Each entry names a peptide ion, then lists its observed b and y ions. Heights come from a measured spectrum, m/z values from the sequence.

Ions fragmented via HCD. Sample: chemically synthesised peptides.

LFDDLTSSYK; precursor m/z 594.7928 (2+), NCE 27
147.113	2	y1
261.160	31	b2
310.176	3	y2
376.187	7	b3
397.208	4	y3
484.240	8	y4
491.214	6	b4
538.251	5	y9++
585.288	17	y5
604.298	1	b5
698.372	9	y6
813.399	16	y7
928.426	100	y8
1075.494	27	y9

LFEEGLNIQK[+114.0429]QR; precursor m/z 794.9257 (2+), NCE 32
175.119	21	y1
261.160	51	b2
303.178	16	y2
390.202	12	b3
545.315	37	y3
673.374	88	y4
786.458	44	y5
900.501	91	y6
1013.585	35	y7
1070.607	100	y8
1199.649	69	y9
1328.692	54	y10

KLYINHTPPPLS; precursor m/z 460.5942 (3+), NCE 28
106.050	36	y1
110.071	2	imm(H)
219.134	3	y2
242.186	1	b2
316.187	1	y3
385.221	2	b6++
405.250	10	b3
413.239	2	y4
435.745	10	b7++
484.272	40	b8++
510.292	2	y5
532.798	100	b9++
581.324	29	b10++
637.866	11	b11++
769.436	1	b6
870.483	8	b7

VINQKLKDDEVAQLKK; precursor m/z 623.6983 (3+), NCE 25
147.113	14	y1
213.160	23	b2
275.208	6	y2
327.203	3	b3
388.292	3	y3
408.253	5	y7++
455.261	2	b4
465.766	5	y8++
470.285	6	b8++
516.350	3	y4
523.280	5	y9++
527.798	12	b9++
583.356	2	b5
587.388	17	y5
592.320	9	b10++
641.854	6	b11++
643.869	9	y11++
677.372	3	b12++
686.456	9	y6
696.440	3	b6
707.917	9	y12++
741.402	5	b13++
771.946	8	y13++
797.944	8	b14++
815.499	6	y7
828.968	100	y14++
861.991	9	b15++
885.510	11	y15++
930.525	5	y8
1045.552	5	y9

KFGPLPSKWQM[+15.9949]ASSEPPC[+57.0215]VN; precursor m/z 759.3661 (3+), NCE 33
133.061	58	y1
232.129	30	y2
276.171	8	b2
333.192	4	b3
392.160	3	y3
489.213	9	y4
543.329	36	b5
586.265	46	y5
640.382	4	b6
658.845	3	b11++
694.363	12	b12++
727.414	4	b7
737.879	12	b13++
781.395	14	b14++
845.917	100	b15++
855.509	3	b8
894.443	17	b16++
1022.985	6	b18++

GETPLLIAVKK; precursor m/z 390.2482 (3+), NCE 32
147.113	39	y1
187.071	80	b2
223.160	7	y4++
275.208	67	y2
279.702	3	y5++
288.119	11	b3
336.244	2	y6++
374.276	31	y3
385.172	2	b4
392.786	6	y7++
441.313	55	y8++
445.313	100	y4
491.837	9	y9++
498.256	3	b5
558.397	61	y5
611.340	3	b6
671.481	76	y6
724.424	1	b7
784.565	40	y7
881.618	6	y8

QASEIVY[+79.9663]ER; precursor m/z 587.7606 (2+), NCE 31
175.119	26	y1
200.103	15	b2
287.135	4	b3
304.162	7	y2
323.633	3	y4++
380.175	4	y5++
547.191	55	y3
646.260	100	y4
759.344	60	y5
888.386	12	y6
975.418	66	y7
1046.455	10	y8

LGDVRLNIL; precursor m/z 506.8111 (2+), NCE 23
132.102	33	y1
171.113	20	b2
245.186	43	y2
286.140	15	b3
384.722	36	b7++
441.264	38	b8++
472.313	5	y4
541.309	11	b5
628.414	16	y5
654.393	11	b6
727.482	13	y6
768.436	100	b7
842.509	34	y7
881.520	62	b8
899.531	62	y8